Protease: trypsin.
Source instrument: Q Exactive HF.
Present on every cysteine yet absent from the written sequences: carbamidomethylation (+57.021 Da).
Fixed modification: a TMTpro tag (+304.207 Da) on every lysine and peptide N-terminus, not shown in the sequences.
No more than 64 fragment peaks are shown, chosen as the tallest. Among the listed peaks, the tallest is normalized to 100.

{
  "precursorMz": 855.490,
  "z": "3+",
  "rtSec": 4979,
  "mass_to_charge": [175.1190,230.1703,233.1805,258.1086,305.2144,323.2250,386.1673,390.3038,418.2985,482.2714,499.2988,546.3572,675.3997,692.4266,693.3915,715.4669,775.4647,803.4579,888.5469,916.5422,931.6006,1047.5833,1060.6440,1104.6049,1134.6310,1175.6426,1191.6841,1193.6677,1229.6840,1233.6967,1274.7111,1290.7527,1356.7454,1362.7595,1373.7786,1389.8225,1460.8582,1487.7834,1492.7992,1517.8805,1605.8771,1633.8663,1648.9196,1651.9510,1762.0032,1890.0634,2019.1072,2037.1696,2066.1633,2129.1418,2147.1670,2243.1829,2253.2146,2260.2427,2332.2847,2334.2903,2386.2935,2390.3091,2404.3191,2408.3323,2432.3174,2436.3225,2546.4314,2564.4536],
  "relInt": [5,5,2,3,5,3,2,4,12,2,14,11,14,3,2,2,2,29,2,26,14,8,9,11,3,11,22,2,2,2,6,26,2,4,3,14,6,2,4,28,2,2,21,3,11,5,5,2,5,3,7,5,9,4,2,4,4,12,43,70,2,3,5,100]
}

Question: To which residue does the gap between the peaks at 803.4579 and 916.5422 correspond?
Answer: A difference of 113.0843 is observed; it matches leucine or isoleucine (L/I), residue mass 113.0841.

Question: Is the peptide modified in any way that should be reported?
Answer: No, there is none to report.

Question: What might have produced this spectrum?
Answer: LQEQLMGAVVMEKPNIR
Match confidence: 0.99

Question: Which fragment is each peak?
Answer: 175.1190 (y1), 258.1086 (int. QE), 305.2144 (whole tag), 386.1673 (int. QEQ), 390.3038 (a1), 418.2985 (b1), 482.2714 (y4-NH3), 499.2988 (y4), 546.3572 (b2), 675.3997 (b3), 693.3915 (int. MEK), 775.4647 (a4), 803.4579 (b4), 888.5469 (a5), 916.5422 (b5), 931.6006 (y5), 1047.5833 (b6), 1060.6440 (y6), 1104.6049 (b7), 1175.6426 (b8), 1191.6841 (y7), 1274.7111 (b9), 1290.7527 (y8), 1356.7454 (b10-NH3), 1373.7786 (b10), 1389.8225 (y9), 1460.8582 (y10), 1487.7834 (b11-NH3), 1517.8805 (y11), 1605.8771 (a12), 1633.8663 (b12), 1648.9196 (y12), 1762.0032 (y13), 1890.0634 (y14), 2019.1072 (y15), 2066.1633 (b13), 2129.1418 (y16-H2O), 2147.1670 (y16), 2260.2427 (b15-NH3), 2564.4536 (precursor)